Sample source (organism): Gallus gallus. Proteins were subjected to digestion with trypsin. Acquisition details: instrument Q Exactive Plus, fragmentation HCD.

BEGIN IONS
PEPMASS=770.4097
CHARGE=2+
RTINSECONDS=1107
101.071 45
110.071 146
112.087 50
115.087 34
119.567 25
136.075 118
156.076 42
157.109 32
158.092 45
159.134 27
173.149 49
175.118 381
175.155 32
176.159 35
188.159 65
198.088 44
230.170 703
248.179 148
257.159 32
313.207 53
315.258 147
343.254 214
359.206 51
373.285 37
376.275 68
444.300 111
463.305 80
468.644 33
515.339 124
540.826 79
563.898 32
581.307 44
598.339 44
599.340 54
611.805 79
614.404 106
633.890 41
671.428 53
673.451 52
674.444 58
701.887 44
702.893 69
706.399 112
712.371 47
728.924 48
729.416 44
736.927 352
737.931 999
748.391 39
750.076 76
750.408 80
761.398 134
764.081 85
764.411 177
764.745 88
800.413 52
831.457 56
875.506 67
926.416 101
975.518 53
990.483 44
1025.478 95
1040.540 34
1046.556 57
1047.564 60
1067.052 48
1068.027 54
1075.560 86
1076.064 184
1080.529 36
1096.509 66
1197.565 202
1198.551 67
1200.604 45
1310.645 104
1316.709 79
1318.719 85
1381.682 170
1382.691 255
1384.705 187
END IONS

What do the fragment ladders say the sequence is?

For precursor m/z 770.4097 and charge 2+: neutral mass 1538.805 Da.

Beginning at water plus a proton (19.018), read the y ions from the C-terminus:
y1 175.118: +156.100 = R
y? 581.307: +406.189 = a gap (residues unknown)
y? 926.416: +345.109 = a gap (residues unknown)
y? 1025.478: +99.062 = V
y? 1096.509: +71.031 = A
y? 1197.565: +101.056 = T
From the end of the y ladder to the whole peptide (MH+): 342.25 = L/I with the terminal +229.16

For the b series, read from the N-terminus and start from a proton (1.007):
b1 343.254: +342.247 = L/I with the terminal +229.16
b2 444.300: +101.046 = T
b3 515.339: +71.039 = A
b4 614.404: +99.065 = V
b5 671.428: +57.024 = G
b6 831.457: +160.029 = C(+57.02)
b8 1046.556: +215.099 = a gap (could be N + T, or Q + S, in either order)

b 831.457 plus y 581.307 differs from the neutral mass plus two protons by 128.06 = Q
b 1046.556 plus y 581.307 differs from the neutral mass plus two protons by 87.04 = S
b 1046.556 plus y 175.118 differs from the neutral mass plus two protons by 319.15 = a gap (could be R + Y, in either order)

These singly charged ions give only part of the sequence: [TMT6plex]-LTAVGC[Carbamidomethyl]QS(319.15 Da)R. L = Leu or Ile.

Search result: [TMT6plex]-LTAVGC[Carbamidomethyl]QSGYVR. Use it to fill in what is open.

319.15: GYV, 319.153 by calculation
Calculated mass 1538.808 Da; observed 1538.805 Da.

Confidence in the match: 0.99
Assigned peaks: 101.07: imm. Q | 112.09: imm. R-NH3 | 136.08: imm. Y | 157.11: y(1)-H2O | 158.09: y(1)-NH3 | 175.12: y(1) | 230.17: cleaved tag | 257.16: y(2)-NH3 | 315.26: a(1) | 343.25: b(1) | 444.30: b(2) | 515.34: b(3) | 581.31: y(5) | 614.40: b(4) | 671.43: b(5) | 761.40: prec-H2O²⁺ | 831.46: b(6) | 926.42: y(8) | 1025.48: y(9) | 1046.56: b(8) | 1047.56: b(8) iso1 | 1096.51: y(10) | 1197.57: y(11)